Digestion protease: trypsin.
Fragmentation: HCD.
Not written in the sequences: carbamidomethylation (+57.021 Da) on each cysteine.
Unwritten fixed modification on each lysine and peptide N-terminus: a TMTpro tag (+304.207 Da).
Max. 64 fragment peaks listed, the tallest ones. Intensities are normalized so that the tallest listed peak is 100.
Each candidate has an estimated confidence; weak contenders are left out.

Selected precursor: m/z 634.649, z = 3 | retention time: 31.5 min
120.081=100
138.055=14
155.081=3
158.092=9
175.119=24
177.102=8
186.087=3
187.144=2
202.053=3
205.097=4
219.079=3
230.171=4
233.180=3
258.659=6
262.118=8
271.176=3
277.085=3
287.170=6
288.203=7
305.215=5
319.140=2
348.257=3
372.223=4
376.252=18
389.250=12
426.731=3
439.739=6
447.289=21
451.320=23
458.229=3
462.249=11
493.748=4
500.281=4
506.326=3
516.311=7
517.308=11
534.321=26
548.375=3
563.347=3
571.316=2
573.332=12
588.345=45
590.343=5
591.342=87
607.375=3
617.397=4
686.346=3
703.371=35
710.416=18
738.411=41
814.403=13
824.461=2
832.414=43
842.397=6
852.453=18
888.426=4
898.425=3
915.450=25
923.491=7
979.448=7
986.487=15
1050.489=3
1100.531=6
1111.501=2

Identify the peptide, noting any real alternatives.
  AASGFNAM(ox)EDAQTLR [high]

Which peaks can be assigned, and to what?
y_1 (175.12) | y_2 (288.20) | y_3 (389.25) | y_4 (517.31) | y_5 (588.35) | y_6 (703.37) | y_7 (832.41) | y_8 (979.45) | y_9 (1050.49) | b_1 (376.25) | b_2 (447.29) | b_3 (534.32) | b_4 (591.34) | b_5 (738.41) | b_6 (852.45) | b_7 (923.49) | y_1-17 (158.09) | y_2-17 (271.18) | y_3-17 (372.22) | y_4-17 (500.28) | y_5-17 (571.32) | y_6-17 (686.35) | y_7-18 (814.40) | y_8-64 (915.45) | y_9-64 (986.49) | y_10-64 (1100.53) | b_3-18 (516.31) | b_4-18 (573.33) | a_1 (348.26) | a_3 (506.33) | a_4 (563.35) | a_5 (710.42) | a_6 (824.46) | internal GF-28 (177.10) | internal NA (186.09) | internal GF (205.10) | internal AM(ox) (219.08) | internal FN (262.12) | internal M(ox)E (277.09) | internal GFN (319.14) | imm(F) (120.08) | whole tag (305.22)

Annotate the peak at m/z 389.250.
The signal at m/z 389.250 corresponds to y_3, namely the last 3 residues (TLR), charge 1+.

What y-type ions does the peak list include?
y1, y2, y3, y4, y5, y6, y7, y8 and y9.

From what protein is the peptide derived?
Annexin A4 (ANXA4, P09525), residues 10 to 24.